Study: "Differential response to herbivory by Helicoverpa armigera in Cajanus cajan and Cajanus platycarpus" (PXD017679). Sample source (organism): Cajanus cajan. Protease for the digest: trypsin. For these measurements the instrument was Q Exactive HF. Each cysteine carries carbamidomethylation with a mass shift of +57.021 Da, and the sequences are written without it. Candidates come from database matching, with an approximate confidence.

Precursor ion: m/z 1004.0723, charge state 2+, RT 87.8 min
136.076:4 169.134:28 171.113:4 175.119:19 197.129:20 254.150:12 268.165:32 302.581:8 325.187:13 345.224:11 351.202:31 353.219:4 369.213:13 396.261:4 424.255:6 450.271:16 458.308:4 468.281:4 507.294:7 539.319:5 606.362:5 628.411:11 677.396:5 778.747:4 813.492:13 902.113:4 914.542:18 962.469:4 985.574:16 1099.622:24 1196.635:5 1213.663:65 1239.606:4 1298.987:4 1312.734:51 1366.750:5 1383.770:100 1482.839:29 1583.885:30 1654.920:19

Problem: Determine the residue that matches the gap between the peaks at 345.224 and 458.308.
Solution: The peaks are 113.084 apart, matching leucine or isoleucine (L/I) with residue mass 113.084.

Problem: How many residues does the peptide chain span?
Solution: The peptide has 21 residues.

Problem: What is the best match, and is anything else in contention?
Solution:
1) GVPVATVAVNNATNAGLLAVR [99%]

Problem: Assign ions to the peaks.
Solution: internal VP-CO 169.134; internal VA 171.113; y1+ 175.119; internal VP 197.129; b3+ 254.150; internal PVA 268.165; y3+ 345.224; b4+ 353.219; internal PVAT 369.213; a5+ 396.261; b5+ 424.255; y4+ 458.308; internal PVATV 468.281; b6-H2O+ 507.294; internal PVATVA 539.319; b7-H2O+ 606.362; y6+ 628.411; b8-H2O+ 677.396; y8+ 813.492; y9+ 914.542; y10+ 985.574; y11+ 1099.622; y12-NH3+ 1196.635; y12+ 1213.663; y13+ 1312.734; y14-NH3+ 1366.750; y14+ 1383.770; y15+ 1482.839; y16+ 1583.885; y17+ 1654.920

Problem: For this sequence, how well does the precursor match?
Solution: By calculation the m/z is 1004.0709, which means an error of +1.4 ppm.